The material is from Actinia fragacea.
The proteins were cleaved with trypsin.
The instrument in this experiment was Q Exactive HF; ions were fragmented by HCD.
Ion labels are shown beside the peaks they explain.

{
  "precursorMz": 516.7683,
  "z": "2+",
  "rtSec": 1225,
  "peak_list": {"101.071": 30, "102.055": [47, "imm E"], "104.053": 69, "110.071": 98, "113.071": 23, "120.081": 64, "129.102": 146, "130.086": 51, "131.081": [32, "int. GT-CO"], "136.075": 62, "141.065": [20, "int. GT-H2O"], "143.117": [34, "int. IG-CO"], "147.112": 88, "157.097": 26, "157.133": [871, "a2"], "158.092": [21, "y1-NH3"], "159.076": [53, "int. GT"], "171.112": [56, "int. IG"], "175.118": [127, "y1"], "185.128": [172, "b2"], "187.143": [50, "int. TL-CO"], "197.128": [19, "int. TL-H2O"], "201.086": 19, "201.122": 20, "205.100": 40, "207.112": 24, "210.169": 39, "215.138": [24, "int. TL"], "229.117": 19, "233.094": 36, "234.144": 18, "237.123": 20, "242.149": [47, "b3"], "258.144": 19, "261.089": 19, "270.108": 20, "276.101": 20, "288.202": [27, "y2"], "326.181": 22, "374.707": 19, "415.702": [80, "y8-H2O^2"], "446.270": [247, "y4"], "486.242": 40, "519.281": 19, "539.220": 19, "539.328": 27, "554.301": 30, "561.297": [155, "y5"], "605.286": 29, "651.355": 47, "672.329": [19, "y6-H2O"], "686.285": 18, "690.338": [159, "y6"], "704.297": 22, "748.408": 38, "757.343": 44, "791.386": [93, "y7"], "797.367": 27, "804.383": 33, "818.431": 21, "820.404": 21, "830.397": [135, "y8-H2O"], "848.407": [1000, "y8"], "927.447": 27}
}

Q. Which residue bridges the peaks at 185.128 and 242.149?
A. The observed gap, 57.021, agrees with the residue mass of glycine (G), 57.021.

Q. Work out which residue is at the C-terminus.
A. Arginine, written R.

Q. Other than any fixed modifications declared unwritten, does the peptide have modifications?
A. None to report.

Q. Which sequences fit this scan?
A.
#1 AIGTEDGTLR, probability 99%

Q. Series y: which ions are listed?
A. y1, y2, y4, y5, y6, y7 and y8.

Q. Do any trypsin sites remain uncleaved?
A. There are none.